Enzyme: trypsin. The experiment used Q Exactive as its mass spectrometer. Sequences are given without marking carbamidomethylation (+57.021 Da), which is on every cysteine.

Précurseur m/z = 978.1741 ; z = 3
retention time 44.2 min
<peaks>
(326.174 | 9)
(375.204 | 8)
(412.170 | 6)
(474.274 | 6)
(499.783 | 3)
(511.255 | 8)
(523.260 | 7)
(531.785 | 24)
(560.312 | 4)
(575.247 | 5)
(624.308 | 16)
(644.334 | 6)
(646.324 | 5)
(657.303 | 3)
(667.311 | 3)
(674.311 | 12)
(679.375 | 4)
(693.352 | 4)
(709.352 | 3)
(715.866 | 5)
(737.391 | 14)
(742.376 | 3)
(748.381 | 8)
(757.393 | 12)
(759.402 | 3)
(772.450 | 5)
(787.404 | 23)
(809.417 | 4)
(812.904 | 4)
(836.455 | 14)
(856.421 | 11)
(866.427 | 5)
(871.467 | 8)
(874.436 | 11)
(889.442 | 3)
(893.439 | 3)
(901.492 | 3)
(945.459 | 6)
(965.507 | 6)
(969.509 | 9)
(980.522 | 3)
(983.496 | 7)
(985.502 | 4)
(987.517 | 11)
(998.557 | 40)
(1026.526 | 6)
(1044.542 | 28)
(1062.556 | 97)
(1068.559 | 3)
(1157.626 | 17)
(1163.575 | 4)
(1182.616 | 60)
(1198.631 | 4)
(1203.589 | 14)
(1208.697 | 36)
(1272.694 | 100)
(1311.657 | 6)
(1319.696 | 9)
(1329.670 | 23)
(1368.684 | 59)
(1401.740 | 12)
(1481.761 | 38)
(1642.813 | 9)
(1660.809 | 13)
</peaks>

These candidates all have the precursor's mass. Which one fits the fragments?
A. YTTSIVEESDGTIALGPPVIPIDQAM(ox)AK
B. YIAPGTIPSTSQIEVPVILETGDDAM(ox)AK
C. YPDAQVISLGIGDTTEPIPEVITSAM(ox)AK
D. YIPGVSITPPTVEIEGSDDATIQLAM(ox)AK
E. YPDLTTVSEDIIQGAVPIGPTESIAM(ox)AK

C - YPDAQVISLGIGDTTEPIPEVITSAM(ox)AK. Count the b and y ions that match: 2 for A, 0 for B, 18 for C, 0 for D and 1 for E.

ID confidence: 0.99
Ion assignments:
* 1272.694 = y12+
* 1062.556 = y10+
* 998.557 = y10-CH4SO+
* 1208.697 = y12-CH4SO+
* 1044.542 = b10+
* 531.785 = y10++
* 787.404 = b7+
* 1329.670 = b13+
* 1157.626 = b11+
* 624.308 = y6+
* 836.455 = y8+
* 737.391 = y7+
* 1660.809 = b16+
* 674.311 = b6+
* 1401.740 = y13+
* 987.517 = b9+
* 874.436 = b8+
* 856.421 = b8-H2O+
* 1642.813 = b16-H2O+
* 969.509 = b9-H2O+
* 326.174 = int PEV
* 511.255 = int PDAQV
* 523.260 = y5+
* 1026.526 = b10-H2O+
* 965.507 = y9+
* 1311.657 = b13-H2O+
* 646.324 = a6+
* 575.247 = b5+
* 657.303 = b6-NH3+
* 499.783 = y10-CH4SO++